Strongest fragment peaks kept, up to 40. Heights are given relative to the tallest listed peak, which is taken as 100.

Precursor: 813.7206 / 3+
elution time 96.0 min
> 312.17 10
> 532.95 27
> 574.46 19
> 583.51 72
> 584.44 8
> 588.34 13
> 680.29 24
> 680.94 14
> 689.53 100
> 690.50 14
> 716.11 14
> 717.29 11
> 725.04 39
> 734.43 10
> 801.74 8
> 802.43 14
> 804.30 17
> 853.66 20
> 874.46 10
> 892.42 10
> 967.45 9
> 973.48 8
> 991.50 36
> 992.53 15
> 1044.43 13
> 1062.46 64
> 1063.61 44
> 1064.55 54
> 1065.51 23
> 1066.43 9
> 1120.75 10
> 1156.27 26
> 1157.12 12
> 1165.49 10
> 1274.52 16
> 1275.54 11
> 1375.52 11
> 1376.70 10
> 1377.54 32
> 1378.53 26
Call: KAEEYLGTVAPDTPYSEFEHR
Match confidence: 99%
Calculated mass: 2438.1390 Da
Backbone bonds with an ion: 12 of 20
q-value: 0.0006
Observed mass: 2438.140 Da
Order not fixed by the main ion series: E3-L6, G7-T8, P11-D12, S16-E17, F18-E19, H20-R21
Fragment annotation:
312.17 y2
532.95 y8++
583.51 y9++
588.34 y4
680.29 y11-H2O++ or b13-NH3++
689.53 y11++
725.04 y12++
734.43 b6
804.30 y6
874.46 b8-H2O
892.42 b8
967.45 y7
973.48 b9-H2O
991.50 y17++ or b9
1044.43 b10-H2O
1062.46 b10
1063.61 b10 isotope
1064.55 b19++ or y8
1120.75 y19++
1156.27 y20++
1165.49 y9
1274.52 b12
1275.54 b12 isotope
1375.52 b13
1376.70 b13 isotope
1377.54 y11
1378.53 y11 isotope

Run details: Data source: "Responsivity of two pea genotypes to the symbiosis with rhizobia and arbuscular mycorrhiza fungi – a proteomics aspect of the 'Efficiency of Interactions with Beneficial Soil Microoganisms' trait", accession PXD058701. The sample originates from Lathyrus oleraceus. The sample: strain: k-3358 (low responsive); material: root; treatment: Rhizobium leguminosarum bv. viciae RCAM 1026 + arbuscular mycorrhizal fungi; time: 4 weeks growth; medium: non-sterile soil. Protease used: trypsin. How were the spectra acquired? On LTQ Orbitrap, using CID. Fragment masses are of low resolution, good to about 0.5 m/z.